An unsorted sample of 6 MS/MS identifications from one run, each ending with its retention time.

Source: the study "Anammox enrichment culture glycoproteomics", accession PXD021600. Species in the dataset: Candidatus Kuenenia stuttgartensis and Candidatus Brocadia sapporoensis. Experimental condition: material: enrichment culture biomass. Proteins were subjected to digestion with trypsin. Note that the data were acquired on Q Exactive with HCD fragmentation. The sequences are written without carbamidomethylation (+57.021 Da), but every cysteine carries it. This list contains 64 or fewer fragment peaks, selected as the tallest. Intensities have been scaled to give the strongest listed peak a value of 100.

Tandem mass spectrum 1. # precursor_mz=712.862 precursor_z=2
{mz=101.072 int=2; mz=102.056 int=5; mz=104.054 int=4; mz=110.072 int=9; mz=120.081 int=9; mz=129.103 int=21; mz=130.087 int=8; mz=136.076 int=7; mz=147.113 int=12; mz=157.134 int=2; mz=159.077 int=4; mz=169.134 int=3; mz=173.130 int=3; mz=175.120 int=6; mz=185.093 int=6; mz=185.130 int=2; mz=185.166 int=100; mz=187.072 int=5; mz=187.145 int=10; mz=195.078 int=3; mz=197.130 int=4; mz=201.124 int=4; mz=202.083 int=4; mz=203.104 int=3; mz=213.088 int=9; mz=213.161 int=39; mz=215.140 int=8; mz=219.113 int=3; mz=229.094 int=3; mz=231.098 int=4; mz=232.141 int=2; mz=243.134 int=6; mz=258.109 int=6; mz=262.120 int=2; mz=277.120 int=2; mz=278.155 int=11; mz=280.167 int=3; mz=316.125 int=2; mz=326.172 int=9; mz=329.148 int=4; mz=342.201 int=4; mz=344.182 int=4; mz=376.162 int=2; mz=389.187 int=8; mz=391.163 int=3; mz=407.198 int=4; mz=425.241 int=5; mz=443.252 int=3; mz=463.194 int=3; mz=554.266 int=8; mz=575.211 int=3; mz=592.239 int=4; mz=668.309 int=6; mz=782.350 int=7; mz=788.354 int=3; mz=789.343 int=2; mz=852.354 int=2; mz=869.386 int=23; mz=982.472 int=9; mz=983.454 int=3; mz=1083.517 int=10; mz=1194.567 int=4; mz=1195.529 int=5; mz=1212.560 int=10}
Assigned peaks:
| m/z | ion |
|---|---|
| 147.113 | y1 +K |
| 278.155 | y2 +M |
| 407.198 | y3 +E |
| 554.266 | y4 +F |
| 668.309 | y5 +N |
| 782.350 | y6 +N |
| 869.386 | y7 +S |
| 982.472 | y8 +L |
| 1083.517 | y9 +T |
| 1212.560 | y10 +E |
| 213.161 | b2 +VI |
| 342.201 | b3 +E |
| 443.252 | b4 +T |
| 129.103 | y1-H2O |
| 130.087 | y1-NH3 |
| 389.187 | y3-H2O |
| 852.354 | y7-NH3 |
| 1195.529 | y10-NH3 |
| 425.241 | b4-H2O |
| 185.166 | a2 |
| 173.130 | internal-LS-CO |
| 187.145 | internal-TL-CO |
| 197.130 | internal-TL-H2O |
| 201.124 | internal-LS |
| 202.083 | internal-SN |
| 203.104 | internal-ET-CO |
| 213.088 | internal-ET-H2O |
| 215.140 | internal-TL |
| 229.094 | internal-NN |
| 231.098 | internal-ET |
| 243.134 | internal-IE |
| 262.120 | internal-NF |
| 277.120 | internal-FE |
| 316.125 | internal-SNN |
| 326.172 | internal-IET-H2O |
| 344.182 | internal-IET |
| 376.162 | internal-NNF |
| 391.163 | internal-NFE |
| 463.194 | internal-SNNF |
| 102.056 | imm E |
| 104.054 | imm M |
| 120.081 | imm F |
Peptide call: VIETLSNNFEMK (confidence 0.99)
tR = 63.3 min

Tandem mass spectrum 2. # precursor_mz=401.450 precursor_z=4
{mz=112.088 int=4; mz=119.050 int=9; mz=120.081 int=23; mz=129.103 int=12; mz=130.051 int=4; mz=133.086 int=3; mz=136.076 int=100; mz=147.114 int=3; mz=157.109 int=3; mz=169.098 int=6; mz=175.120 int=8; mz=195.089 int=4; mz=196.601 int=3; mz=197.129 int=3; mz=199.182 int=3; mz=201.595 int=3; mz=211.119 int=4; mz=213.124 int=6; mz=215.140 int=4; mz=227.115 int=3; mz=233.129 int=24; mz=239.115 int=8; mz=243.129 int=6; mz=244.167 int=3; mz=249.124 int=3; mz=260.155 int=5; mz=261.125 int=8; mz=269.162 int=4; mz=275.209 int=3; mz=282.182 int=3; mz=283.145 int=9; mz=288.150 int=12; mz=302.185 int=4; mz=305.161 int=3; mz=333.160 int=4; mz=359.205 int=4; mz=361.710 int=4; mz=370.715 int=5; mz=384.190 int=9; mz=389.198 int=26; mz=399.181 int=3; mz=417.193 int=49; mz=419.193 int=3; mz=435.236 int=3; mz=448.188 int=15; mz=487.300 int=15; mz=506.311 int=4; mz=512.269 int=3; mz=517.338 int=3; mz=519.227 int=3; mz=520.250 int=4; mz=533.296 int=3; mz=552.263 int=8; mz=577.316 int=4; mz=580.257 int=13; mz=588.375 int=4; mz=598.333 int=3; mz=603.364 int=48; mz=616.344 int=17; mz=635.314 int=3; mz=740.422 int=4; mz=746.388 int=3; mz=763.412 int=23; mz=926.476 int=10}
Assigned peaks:
| m/z | ion |
|---|---|
| 147.114 | y1 +K |
| 244.167 | y2 +P |
| 487.300 | y4 +SR |
| 616.344 | y5 +E |
| 763.412 | y6 +F |
| 926.476 | y7 +Y |
| 512.269 | y8(2+) +P |
| 288.150 | b2 +RM |
| 417.193 | b3 +E |
| 580.257 | b4 +Y |
| 129.103 | y1-H2O |
| 598.333 | y5-H2O |
| 746.388 | y6-NH3 |
| 399.181 | b3-H2O |
| 260.155 | a2 |
| 389.198 | a3 |
| 552.263 | a4 |
| 233.129 | internal-YP-CO |
| 261.125 | internal-YP |
| 520.250 | internal-FESR |
| 112.088 | imm R-NH3 |
| 120.081 | imm F |
| 136.076 | imm Y |
Peptide call: RMEYPYFESRPK (confidence 0.99)
Another precursor seems to contribute: KGM[Oxidation]DAELTHPAIFR [z=4] - y1 175.120, b3 333.160, b4 448.188, y4 506.311, b5 519.227, y5 603.364, y6 740.422
tR = 39.3 min

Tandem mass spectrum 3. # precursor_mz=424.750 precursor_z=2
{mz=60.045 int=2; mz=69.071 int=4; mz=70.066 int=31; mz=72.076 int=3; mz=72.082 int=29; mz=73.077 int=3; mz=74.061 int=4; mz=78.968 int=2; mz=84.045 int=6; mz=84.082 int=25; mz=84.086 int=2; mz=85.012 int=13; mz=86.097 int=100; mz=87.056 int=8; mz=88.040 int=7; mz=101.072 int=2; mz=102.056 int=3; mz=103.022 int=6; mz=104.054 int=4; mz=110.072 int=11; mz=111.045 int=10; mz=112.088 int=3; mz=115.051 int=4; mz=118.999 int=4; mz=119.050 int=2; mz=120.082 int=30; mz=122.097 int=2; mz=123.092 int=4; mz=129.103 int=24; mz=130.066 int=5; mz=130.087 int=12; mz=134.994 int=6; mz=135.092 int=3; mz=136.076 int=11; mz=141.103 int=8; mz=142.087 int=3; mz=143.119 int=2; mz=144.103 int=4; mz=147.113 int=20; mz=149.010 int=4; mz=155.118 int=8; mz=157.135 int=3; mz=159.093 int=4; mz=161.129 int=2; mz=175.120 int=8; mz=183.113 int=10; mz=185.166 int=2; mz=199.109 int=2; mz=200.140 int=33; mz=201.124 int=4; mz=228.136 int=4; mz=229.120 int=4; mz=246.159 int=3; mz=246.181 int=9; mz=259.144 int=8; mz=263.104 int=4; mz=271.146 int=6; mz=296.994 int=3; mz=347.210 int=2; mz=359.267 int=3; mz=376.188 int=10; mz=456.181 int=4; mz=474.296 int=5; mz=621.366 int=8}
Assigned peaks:
| m/z | ion |
|---|---|
| 147.113 | y1 +K |
| 246.181 | y2 +V |
| 359.267 | y3 +I |
| 474.296 | y4 +D |
| 621.366 | y5 +F |
| 228.136 | b2 +NI |
| 129.103 | y1-H2O |
| 130.087 | y1-NH3 |
| 87.056 | a1 |
| 200.140 | a2 |
| 347.210 | a3 |
| 201.124 | internal-DI-CO |
| 229.120 | internal-DI |
| 263.104 | internal-FD |
| 376.188 | internal-IFD |
| 72.082 | imm V |
| 84.082 | imm K-NH3 |
| 86.097 | imm L/I |
| 88.040 | imm D |
| 120.082 | imm F |
Peptide call: NIFDIVK (confidence 0.99)
tR = 69.1 min

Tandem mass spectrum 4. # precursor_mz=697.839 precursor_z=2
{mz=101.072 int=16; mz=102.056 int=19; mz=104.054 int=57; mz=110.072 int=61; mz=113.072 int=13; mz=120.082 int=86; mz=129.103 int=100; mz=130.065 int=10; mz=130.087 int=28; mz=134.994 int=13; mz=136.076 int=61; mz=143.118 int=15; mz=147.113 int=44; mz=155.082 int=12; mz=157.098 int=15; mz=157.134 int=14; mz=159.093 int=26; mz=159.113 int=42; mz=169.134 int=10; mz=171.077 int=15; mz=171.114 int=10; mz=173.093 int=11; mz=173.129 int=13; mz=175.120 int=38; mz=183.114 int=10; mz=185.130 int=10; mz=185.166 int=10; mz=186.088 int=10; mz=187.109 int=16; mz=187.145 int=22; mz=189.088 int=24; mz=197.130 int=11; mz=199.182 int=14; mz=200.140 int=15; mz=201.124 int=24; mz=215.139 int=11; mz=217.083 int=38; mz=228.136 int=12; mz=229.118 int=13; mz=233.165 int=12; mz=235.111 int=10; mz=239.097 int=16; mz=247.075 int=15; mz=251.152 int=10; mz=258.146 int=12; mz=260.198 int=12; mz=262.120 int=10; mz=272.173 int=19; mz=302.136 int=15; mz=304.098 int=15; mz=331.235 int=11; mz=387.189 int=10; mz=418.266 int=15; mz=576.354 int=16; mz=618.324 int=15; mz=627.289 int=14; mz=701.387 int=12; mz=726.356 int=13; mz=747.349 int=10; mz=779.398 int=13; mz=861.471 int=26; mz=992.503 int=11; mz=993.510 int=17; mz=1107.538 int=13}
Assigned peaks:
| m/z | ion |
|---|---|
| 147.113 | y1 +K |
| 260.198 | y2 +L |
| 331.235 | y3 +A |
| 418.266 | y4 +S |
| 861.471 | y8 |
| 992.503 | y9 +M |
| 1107.538 | y10 +D |
| 157.098 | b2 +VG |
| 130.087 | y1-NH3 |
| 129.103 | a2 |
| 304.098 | internal-GMD |
| 387.189 | internal-DLSA |
| 101.072 | imm Q |
| 104.054 | imm M |
Peptide call: VGMDMSQDLSALK (confidence 0.99)
tR = 75.2 min

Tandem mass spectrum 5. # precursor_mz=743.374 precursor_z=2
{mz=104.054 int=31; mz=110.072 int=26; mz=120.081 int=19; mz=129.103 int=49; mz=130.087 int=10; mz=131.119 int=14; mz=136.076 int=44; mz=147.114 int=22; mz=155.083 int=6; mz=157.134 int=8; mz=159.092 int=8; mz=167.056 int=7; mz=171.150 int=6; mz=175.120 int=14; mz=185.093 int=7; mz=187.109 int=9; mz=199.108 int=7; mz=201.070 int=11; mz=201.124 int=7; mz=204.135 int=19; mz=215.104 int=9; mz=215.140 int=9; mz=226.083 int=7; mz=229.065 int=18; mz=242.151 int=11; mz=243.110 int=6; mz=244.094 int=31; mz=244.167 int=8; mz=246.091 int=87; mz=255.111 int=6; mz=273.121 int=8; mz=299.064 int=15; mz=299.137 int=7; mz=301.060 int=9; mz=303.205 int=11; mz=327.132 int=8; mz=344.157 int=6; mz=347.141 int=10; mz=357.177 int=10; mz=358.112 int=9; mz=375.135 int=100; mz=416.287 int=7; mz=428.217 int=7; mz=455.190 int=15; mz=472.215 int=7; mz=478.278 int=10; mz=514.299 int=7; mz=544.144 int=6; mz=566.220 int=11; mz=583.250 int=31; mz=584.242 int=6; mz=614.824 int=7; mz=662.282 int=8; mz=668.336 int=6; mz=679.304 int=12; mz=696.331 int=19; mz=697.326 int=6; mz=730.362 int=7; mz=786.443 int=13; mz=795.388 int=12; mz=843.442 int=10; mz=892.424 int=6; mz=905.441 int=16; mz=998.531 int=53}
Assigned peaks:
| m/z | ion |
|---|---|
| 147.114 | y1 +K |
| 204.135 | y2 +G |
| 303.205 | y3 +V |
| 416.287 | y4 +I |
| 786.443 | y7 +NQQ |
| 998.531 | y9 +PD |
| 246.091 | b2 +MN |
| 375.135 | b3 +E |
| 129.103 | y1-H2O |
| 130.087 | y1-NH3 |
| 187.109 | y2-NH3 |
| 229.065 | b2-NH3 |
| 358.112 | b3-NH3 |
| 347.141 | a3 |
| 226.083 | internal-NE-H2O |
| 242.151 | internal-QI |
| 243.110 | internal-NQ |
| 244.094 | internal-NE |
| 327.132 | internal-PDN |
| 357.177 | internal-NEI |
| 455.190 | internal-PDNQ |
| 583.250 | internal-PDNQQ |
| 696.331 | internal-PDNQQI |
| 104.054 | imm M |
Peptide call: MNEIPDNQQIVGK (confidence 0.99)
tR = 46.8 min

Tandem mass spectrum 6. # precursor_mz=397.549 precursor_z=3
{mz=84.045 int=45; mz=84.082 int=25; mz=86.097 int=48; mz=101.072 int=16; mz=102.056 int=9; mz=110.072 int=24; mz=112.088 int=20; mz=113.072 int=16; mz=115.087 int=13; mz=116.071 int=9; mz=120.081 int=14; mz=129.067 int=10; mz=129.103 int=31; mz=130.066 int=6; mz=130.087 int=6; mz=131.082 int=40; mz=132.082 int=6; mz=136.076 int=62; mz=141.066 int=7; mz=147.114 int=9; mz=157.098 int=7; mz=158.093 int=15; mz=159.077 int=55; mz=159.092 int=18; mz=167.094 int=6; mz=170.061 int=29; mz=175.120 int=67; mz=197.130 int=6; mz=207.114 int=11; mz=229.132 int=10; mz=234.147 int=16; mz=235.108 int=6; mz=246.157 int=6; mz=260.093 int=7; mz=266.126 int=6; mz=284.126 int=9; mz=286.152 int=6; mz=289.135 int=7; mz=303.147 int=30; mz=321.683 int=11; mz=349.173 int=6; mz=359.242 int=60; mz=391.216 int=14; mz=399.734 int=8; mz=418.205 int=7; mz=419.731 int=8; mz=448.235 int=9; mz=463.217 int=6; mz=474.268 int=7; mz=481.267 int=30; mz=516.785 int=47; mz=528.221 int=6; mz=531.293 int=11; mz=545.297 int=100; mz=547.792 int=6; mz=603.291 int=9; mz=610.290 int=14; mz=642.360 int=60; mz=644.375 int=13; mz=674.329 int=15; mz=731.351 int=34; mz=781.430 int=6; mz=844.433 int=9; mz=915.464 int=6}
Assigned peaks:
| m/z | ion |
|---|---|
| 175.120 | y1 +R |
| 246.157 | y2 +A |
| 359.242 | y3 +L |
| 474.268 | y4 +D |
| 642.360 | y6 +PA |
| 321.683 | y6(2+) |
| 399.734 | y7(2+) +R |
| 481.267 | y8(2+) +Y |
| 516.785 | y9(2+) +A |
| 159.077 | b2 +TG |
| 158.093 | y1-NH3 |
| 229.132 | y2-NH3 |
| 781.430 | y7-NH3 |
| 141.066 | b2-H2O |
| 131.082 | a2 |
| 101.072 | internal-GA-CO |
| 129.067 | internal-GA |
| 207.114 | internal-AY-CO |
| 235.108 | internal-AY |
| 284.126 | internal-PAD |
| 448.235 | internal-GAYR |
| 86.097 | imm L/I |
| 112.088 | imm R-NH3 |
| 136.076 | imm Y |
Peptide call: TGAYRPADLAR (confidence 0.99)
tR = 24.6 min